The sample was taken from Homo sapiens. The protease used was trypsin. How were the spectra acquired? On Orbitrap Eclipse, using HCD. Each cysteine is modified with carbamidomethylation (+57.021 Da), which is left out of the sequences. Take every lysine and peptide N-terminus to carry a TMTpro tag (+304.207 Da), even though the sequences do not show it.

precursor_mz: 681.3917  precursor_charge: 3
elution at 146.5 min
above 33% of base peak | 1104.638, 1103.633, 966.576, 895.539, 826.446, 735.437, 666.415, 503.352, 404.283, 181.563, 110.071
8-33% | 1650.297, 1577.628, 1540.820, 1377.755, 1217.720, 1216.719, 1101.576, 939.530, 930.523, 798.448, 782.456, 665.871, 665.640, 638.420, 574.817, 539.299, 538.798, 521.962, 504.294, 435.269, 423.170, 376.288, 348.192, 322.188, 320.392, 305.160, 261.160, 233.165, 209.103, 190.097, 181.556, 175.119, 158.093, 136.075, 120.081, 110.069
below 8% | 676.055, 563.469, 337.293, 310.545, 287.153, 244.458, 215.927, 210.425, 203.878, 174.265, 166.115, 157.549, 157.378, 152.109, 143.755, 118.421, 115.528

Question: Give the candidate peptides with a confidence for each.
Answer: VVYCIHALSLFLFR (high, 99%)

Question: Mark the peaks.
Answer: 110.071: Imm-H; 120.081: Imm-F; 136.075: Imm-Y; 158.093: y1-NH3; 175.119: y1; 209.103: int HA; 233.165: int LF-CO; 261.160: int LF; 305.160: y2-NH3; 322.188: y2; 348.192: int SLF; 376.288: a1; 404.283: b1; 423.170: int VYC; 435.269: y3; 503.352: b2; 538.798: b6^2+; 638.420: a3; 666.415: b3; 782.456: y6; 798.448: a4; 826.446: b4; 895.539: y7; 939.530: b5; 966.576: y8; 1103.633: y9; 1216.719: y10; 1217.720: y10 isotope

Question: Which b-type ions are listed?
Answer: b1, b2, b3, b4, b5 and b6.

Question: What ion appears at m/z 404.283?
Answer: At m/z 404.283 the ion is b1, which denotes the first residue (V), charge 1+.

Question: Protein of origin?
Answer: Ras GTPase-activating-like protein IQGAP3 (IQGAP3, Q86VI3), residues 138 to 151.